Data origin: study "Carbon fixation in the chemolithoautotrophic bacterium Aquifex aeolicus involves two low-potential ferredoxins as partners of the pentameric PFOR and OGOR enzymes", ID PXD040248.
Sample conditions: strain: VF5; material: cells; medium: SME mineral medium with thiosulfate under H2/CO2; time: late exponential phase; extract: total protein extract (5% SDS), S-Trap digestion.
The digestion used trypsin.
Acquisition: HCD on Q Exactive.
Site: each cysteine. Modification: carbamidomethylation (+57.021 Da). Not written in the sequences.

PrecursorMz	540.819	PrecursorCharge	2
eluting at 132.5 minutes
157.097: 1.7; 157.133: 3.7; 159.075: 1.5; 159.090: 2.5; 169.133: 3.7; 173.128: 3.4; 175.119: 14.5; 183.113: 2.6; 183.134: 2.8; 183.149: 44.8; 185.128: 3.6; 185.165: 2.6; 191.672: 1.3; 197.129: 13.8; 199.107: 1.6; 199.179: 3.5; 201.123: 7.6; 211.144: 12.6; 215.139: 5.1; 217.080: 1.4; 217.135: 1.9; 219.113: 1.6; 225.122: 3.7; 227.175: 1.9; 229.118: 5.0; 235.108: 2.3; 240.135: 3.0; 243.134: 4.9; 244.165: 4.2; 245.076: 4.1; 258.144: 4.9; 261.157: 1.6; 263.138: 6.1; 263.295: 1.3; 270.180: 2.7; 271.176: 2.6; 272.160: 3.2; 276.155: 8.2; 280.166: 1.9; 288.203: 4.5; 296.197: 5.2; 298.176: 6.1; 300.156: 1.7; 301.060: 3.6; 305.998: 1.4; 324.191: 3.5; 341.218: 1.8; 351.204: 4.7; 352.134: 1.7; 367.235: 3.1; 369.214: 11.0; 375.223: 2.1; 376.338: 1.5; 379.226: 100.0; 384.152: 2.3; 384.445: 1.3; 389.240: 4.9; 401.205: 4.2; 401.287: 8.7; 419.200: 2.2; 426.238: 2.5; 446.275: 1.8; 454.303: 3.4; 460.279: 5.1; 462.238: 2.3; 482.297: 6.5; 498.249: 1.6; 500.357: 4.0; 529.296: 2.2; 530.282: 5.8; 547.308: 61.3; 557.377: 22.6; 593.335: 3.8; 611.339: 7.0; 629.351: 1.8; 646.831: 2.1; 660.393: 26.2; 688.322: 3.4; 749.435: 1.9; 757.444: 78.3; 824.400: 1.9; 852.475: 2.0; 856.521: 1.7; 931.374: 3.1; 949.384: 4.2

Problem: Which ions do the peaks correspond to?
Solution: [(276.155, "y2"), (389.240, "y3"), (460.279, "y4"), (547.308, "y5"), (660.393, "y6"), (757.444, "y7"), (379.226, "y7(2+)"), (856.521, "y8"), (225.122, "b2"), (324.191, "b3"), (258.144, "y2-H2O"), (529.296, "y5-H2O"), (530.282, "y5-NH3"), (197.129, "a2"), (296.197, "a3"), (157.133, "internal-AL-CO"), (159.075, "internal-SA"), (173.128, "internal-IS-CO"), (183.113, "internal-IS-H2O"), (183.149, "internal-PI-CO"), (185.128, "internal-AL"), (201.123, "internal-IS"), (211.144, "internal-PI"), (215.139, "internal-LE-CO"), (243.134, "internal-LE"), (272.160, "internal-ISA"), (280.166, "internal-PIS-H2O"), (298.176, "internal-PIS"), (369.214, "internal-PISA"), (401.205, "internal-SALE"), (482.297, "internal-PISAL"), (611.339, "internal-PISALE")]

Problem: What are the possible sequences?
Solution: (-17.03)-QIVPISALEK
Estimated probability: 0.99

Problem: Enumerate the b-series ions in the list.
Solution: b2 and b3.

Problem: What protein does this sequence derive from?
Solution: NADH dehydrogenase I chain G (nuoG, O66748), residues 126 to 135.

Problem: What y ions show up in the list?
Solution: y2, y3, y4, y5, y6, y7 and y8.

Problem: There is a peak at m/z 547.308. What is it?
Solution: The peak at m/z 547.308 is assigned to y5, which represents the last 5 residues (SALEK), charge 1+.